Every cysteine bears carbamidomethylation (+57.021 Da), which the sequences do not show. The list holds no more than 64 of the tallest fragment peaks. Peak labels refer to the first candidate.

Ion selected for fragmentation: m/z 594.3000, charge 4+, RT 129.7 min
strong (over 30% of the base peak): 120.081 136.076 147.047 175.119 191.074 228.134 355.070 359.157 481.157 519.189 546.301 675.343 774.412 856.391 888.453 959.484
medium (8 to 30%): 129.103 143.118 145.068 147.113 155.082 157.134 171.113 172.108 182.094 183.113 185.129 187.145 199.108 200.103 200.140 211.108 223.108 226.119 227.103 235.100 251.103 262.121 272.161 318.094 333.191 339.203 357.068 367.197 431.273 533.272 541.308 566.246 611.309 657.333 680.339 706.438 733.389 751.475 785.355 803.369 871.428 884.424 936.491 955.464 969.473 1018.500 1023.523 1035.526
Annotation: 175.119 (y1 +R) | 431.273 (y3 +QK) | 546.301 (y4 +D) | 675.343 (y5 +E) | 774.412 (y6 +V) | 888.453 (y7 +N) | 1035.526 (y8 +F) | 200.103 (b2 +QA) | 657.333 (y5-H2O) | 871.428 (y7-NH3) | 1018.500 (y8-NH3) | 182.094 (b2-H2O) | 367.197 (b4-NH3) | 172.108 (a2) | 120.081 (immonium F)
Assignment: QAALAGNDRN(+0.98)IDVFNVEDQKR
Estimated probability: 50%
Close rivals: QAALAGN(+0.98)DRNIDVFNVEDQKR (prob. 40%)
Localization is not certain.
From protein: Golgi membrane protein 1 (GOLM1, Q8NBJ4)
Position in protein: 365-385
Organism: Homo sapiens

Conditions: This one is from Homo sapiens. Sample conditions: strain: HEK293T; material: cells; method: Q Exactive, data-dependent MS/MS. Proteins were cut into peptides with trypsin. The spectra were recorded with HCD fragmentation.